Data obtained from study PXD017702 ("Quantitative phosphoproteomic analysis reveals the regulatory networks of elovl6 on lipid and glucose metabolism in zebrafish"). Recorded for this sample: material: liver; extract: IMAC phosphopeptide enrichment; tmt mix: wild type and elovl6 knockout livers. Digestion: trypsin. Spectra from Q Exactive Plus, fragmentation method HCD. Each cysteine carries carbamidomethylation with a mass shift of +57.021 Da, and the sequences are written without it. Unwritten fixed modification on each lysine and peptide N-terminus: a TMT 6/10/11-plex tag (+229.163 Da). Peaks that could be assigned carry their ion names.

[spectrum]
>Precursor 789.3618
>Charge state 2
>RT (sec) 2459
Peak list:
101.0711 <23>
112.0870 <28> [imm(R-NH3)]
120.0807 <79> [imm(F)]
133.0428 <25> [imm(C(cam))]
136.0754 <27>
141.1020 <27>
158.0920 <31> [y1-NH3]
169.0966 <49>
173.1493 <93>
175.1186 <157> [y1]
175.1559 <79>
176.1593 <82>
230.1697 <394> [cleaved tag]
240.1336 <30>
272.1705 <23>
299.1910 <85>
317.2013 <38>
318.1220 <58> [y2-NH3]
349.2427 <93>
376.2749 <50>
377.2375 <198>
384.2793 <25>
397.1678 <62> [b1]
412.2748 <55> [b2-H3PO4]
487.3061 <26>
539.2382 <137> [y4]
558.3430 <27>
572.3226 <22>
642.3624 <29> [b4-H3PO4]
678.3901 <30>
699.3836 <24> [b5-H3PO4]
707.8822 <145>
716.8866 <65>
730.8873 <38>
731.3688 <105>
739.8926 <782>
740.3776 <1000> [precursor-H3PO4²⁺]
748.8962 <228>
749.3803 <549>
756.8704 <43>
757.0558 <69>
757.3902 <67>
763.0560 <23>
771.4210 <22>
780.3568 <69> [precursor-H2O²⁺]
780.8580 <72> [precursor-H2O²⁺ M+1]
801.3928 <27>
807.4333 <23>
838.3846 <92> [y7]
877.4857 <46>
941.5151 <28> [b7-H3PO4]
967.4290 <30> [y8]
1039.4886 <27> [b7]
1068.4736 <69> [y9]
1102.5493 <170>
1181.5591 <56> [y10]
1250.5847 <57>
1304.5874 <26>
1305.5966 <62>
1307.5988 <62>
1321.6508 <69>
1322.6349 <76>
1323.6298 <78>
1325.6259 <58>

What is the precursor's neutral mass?
That works out to 1576.709 Da: (m/z − 1.00728) × 2.

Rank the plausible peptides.
S[+79.9663]ITEGLEGFCR (99%)